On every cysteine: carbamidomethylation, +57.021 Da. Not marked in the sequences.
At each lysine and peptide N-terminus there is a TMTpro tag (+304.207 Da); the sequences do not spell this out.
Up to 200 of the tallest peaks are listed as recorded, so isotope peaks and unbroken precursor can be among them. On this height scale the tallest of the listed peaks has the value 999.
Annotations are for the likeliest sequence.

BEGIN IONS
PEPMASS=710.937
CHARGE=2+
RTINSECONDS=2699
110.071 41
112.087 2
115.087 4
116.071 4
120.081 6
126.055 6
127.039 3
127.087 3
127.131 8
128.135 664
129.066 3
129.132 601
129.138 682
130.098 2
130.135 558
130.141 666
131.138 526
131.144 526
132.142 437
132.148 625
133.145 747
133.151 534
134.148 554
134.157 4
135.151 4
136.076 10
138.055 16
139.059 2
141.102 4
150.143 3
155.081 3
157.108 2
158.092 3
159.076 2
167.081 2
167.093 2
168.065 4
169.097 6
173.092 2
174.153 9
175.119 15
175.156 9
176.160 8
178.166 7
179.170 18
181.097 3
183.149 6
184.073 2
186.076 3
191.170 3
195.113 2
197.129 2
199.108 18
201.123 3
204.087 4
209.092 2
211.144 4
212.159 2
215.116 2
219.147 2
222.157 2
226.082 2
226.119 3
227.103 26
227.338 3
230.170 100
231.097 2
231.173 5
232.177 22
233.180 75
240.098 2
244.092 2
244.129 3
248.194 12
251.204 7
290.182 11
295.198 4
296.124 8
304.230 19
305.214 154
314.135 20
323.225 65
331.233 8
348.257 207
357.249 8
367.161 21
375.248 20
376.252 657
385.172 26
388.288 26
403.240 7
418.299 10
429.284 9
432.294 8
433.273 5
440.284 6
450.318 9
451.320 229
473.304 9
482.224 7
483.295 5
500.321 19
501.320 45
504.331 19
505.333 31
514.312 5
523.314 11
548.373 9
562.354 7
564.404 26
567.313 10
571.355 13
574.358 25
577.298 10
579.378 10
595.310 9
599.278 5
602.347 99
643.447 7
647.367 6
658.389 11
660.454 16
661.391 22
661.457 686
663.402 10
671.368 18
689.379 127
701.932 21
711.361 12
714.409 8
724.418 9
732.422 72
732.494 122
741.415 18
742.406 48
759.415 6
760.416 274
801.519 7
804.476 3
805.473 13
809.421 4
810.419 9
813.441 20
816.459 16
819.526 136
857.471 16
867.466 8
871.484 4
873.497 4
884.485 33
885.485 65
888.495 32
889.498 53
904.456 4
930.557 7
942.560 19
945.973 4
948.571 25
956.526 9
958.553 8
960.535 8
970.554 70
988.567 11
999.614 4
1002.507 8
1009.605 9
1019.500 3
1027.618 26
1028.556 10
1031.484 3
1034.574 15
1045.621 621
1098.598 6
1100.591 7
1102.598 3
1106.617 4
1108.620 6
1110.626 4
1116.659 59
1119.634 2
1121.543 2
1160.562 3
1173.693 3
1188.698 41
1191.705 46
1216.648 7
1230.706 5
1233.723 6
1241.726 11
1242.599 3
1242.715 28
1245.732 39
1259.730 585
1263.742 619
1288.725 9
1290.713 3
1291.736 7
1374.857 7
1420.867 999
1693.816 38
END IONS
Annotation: reporter = 127.131, reporter = 128.135, reporter = 129.132, reporter = 129.138, reporter = 130.135, reporter = 130.141, reporter = 131.138, reporter = 131.144, reporter = 132.142, reporter = 132.148, reporter = 133.145, reporter = 133.151, reporter = 134.148, reporter = 134.157, reporter = 135.151, int. AP-CO = 141.102, int. SA = 159.076, int. AP = 169.097, int. PL-CO = 183.149, int. PE-CO = 199.108, int. PE-H2O = 209.092, int. PL = 211.144, int. PE = 227.103, int. PES-H2O = 296.124, cleaved tag = 305.214, int. PES = 314.135, a1 = 348.257, b1 = 376.252, int. PESA = 385.172, y1 = 451.320, b2 = 473.304, int. PESAP = 482.224, y7-H2O++ = 514.312, y7++ = 523.314, y2 = 564.404, a3 = 574.358, int. PESAPL = 595.310, b3 = 602.347, y3-H2O = 643.447, y3 = 661.457, b4-H2O = 671.368, b4 = 689.379, parent-H2O++ = 701.932, a5 = 732.422, y4 = 732.494, b5-H2O = 742.406, b5 = 760.416, y5-H2O = 801.519, y5 = 819.526, b6 = 857.471, y6-H2O = 930.557, a7 = 942.560, y6 = 948.571, b7 = 970.554, y7-H2O = 1027.618, y7 = 1045.621, parent = 1420.867
Likeliest peptide: APESAPLK [near certain]
Modified residues: only the fixed ones
Calculated monoisotopic mass: 1419.8583 Da
Share of listed intensity explained: 81%
Backbone bonds with an ion: 7 of 7
Residues whose order the peaks leave open: none

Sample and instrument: Sampled organism(s): Rattus norvegicus. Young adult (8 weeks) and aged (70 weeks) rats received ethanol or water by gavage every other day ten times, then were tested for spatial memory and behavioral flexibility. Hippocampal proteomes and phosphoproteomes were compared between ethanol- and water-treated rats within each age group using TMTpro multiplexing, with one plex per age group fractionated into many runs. Sample details: material: hippocampus; time: aged (70 weeks old at start); tmt mix: ethanol gavage and water gavage rats; fraction: 2. The protein sample was treated with trypsin for digestion. Recorded on Q Exactive HF.